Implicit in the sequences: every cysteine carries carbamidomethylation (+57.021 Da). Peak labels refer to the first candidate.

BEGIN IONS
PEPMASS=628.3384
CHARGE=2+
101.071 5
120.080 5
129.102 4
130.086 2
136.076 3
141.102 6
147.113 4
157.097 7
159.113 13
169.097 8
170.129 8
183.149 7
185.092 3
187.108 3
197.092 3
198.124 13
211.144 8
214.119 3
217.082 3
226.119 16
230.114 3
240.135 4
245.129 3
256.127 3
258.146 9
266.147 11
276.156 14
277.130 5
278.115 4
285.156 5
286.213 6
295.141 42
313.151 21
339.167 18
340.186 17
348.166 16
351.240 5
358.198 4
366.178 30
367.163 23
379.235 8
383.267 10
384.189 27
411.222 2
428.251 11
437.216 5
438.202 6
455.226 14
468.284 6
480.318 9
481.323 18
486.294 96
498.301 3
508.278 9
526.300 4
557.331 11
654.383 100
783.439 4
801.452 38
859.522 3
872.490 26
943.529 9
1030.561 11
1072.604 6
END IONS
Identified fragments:
| m/z | ion |
|---|---|
| 120.080 | imm. F |
| 129.102 | y1-H2O |
| 130.086 | y1-NH3 |
| 147.113 | y1 |
| 285.156 | a3 |
| 295.141 | b3-H2O |
| 313.151 | b3 |
| 366.178 | b4-H2O |
| 367.163 | b4-NH3 |
| 384.189 | b4 |
| 872.490 | y6 |
| 943.529 | y7 |
Peptide: [Acetyl]-GVNAVHWFRK
Match confidence: good
Elemental formula: C59H86N18O13 | Calculated mass: 1254.6622 Da | Mass error: +0.1 ppm | Intensity explained: 25% | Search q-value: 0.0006 | Taxon: Homo sapiens | Observed mass: 1254.662 Da | Order not fixed by the main ion series: G1-N3, V5-R9

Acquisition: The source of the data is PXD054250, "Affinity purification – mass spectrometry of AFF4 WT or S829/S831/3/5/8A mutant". Species: Homo sapiens. Conditions of this sample: strain: HEK293T; material: cells; treatment: insulin; dose: 100 nM; time: 30 min; extract: anti-FLAG immunoprecipitation. Protein cleavage by trypsin. Instrument: Orbitrap Fusion Lumos. Fragments with a clear isotope pattern were recalculated as singly charged ions.